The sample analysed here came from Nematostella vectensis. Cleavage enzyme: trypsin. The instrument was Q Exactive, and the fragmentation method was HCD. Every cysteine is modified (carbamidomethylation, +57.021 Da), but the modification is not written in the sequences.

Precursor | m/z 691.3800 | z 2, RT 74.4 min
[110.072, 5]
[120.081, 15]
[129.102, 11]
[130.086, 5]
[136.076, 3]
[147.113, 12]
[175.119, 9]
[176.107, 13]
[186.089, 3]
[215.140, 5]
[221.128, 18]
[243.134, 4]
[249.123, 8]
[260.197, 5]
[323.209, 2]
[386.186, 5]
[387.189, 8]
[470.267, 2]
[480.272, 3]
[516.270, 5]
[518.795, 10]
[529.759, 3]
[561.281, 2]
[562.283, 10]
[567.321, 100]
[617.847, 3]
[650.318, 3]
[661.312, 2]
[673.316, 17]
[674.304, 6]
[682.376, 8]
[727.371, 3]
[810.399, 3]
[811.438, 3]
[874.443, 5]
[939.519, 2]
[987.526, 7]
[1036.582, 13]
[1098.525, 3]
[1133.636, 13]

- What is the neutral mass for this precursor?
  1380.745 Da, the result of (m/z minus 1.00728) times 2.

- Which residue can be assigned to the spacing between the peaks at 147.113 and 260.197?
  The match is leucine or isoleucine (L/I): gap 113.084, residue mass 113.084.

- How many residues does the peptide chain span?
  11 residues.

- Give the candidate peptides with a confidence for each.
  FTPPKQEFFLK
Probability correct: 0.99
Alternatives: none in contention

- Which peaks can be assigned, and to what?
  120.081 = F immonium | 129.102 = y1-H2O | 130.086 = y1-NH3 | 147.113 = y1 | 221.128 = a2 | 249.123 = b2 | 260.197 = y2 | 323.209 = internal PPK | 470.267 = y7²⁺ | 518.795 = y8²⁺ | 567.321 = y9²⁺ | 617.847 = y10²⁺ | 682.376 = parent-H2O²⁺ | 811.438 = y6 | 1036.582 = y8 | 1133.636 = y9

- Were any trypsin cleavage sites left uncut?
  1, namely after K5.